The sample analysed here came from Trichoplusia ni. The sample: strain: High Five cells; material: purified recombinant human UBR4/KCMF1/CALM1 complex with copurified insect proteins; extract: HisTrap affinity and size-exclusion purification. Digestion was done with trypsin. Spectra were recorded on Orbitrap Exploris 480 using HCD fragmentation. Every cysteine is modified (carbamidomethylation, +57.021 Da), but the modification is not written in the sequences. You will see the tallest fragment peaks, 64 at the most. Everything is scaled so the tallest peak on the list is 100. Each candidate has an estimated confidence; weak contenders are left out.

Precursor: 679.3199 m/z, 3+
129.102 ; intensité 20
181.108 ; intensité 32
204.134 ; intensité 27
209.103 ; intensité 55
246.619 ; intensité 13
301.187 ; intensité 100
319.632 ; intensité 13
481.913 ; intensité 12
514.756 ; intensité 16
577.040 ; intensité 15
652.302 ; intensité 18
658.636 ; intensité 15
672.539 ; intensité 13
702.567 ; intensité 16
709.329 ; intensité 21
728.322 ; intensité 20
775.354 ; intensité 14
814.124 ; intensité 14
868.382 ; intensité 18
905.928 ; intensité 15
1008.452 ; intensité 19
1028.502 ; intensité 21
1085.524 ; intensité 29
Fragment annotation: {"204.134": "y(2) +GK", "301.187": "y(3) +P", "1028.502": "y(11)", "514.756": "y(11)^2", "1085.524": "y(12) +G", "209.103": "b(2) +HA", "652.302": "b(6)", "709.329": "b(7) +G", "1008.452": "b(10) +NQG", "775.354": "b(16)^2", "868.382": "b(18)^2 +GE", "129.102": "y(1)-18", "181.108": "a(2)"}
First choice: HAQDSLGNQGPSGKGDGEPGK, 90%
Chemical formula: C82H130N28O33
Theoretical neutral mass: 2034.9355 Da
Mass error: +1.2 ppm
Intensity explained: 73%
Observed mass: 2034.938 Da
Order not shown by the fragments: H1-A2, Q3-L6, N8-Q9, P11-D16, G17-E18, G20-K21